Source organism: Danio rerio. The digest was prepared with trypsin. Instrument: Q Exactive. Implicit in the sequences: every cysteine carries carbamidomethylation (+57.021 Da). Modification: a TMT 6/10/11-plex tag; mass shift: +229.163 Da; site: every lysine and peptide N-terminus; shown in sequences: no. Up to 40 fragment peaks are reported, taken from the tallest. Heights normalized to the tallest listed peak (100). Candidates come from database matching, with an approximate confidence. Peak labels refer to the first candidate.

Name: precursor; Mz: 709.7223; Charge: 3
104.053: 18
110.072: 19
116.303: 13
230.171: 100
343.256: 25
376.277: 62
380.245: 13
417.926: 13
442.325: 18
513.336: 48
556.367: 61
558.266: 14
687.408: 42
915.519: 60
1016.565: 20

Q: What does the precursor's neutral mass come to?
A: 2126.145 Da, where the mass equals 3 times (m/z − 1.00728).

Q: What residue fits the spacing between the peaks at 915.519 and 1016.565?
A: The peaks are 101.046 apart, matching threonine (T) with residue mass 101.048.

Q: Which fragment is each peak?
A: 376.277 -> y(1) | 513.336 -> y(2) | 343.256 -> b(1) | 442.325 -> b(2) | 556.367 -> b(3) | 687.408 -> b(4) | 915.519 -> b(6) | 1016.565 -> b(7) | 104.053 -> Imm-M | 110.072 -> Imm-H | 230.171 -> whole tag

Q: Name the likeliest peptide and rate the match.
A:
- LVNMLDTVQENQHK | 0.99

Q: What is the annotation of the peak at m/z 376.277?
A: mz=376.277; ion=y(1); description=the last residue (K), charge 1+